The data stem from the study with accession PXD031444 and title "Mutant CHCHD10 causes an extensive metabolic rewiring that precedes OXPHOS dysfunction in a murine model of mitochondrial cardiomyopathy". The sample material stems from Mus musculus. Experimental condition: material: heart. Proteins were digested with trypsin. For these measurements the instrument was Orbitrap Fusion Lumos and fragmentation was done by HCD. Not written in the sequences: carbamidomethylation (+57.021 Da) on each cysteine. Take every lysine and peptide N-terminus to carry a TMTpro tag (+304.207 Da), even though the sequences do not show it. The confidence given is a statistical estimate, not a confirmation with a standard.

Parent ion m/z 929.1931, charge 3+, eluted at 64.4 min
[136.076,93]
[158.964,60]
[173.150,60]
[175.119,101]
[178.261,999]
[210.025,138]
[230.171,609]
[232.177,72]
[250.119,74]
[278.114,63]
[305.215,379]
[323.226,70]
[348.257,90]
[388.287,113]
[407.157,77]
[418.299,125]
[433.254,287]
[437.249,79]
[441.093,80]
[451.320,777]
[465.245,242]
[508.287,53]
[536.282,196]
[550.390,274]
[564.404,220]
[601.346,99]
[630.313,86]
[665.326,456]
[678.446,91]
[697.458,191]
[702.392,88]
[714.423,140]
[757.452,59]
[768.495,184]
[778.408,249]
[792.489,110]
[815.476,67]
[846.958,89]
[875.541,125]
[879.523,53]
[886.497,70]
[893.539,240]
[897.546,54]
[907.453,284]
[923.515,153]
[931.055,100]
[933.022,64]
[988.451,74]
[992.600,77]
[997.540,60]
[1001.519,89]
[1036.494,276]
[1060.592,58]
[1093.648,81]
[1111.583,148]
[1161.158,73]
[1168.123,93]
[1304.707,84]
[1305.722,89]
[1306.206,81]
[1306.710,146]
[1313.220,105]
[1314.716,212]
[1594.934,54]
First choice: CAELEEE[-18.0106]LKTVTNNLK [fairly high, 85%]
Mods: dehydration on E7 | Mass error: +2.2 ppm | Intensity explained: 46% | Cleavages seen: 13 of 15 | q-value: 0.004 | Organism: Mus musculus | Observed mass: 2784.557 Da
Fragment annotation: whole tag 305.215, a1 437.249, y1 451.320, b1 465.245, a2 508.287, b2 536.282, y2 564.404, b3 665.326, y3 678.446, b4 778.408, y4 792.489, b9^2 846.958, y10^2 875.541, y5 893.539, b5 907.453, precursor-NH3^3 923.515, y11-H2O^2 931.055, y6 992.600, b12^2 997.540, b6 1036.494, y7 1093.648, b14^2 1111.583, y15^2 1161.158, b15^2 1168.123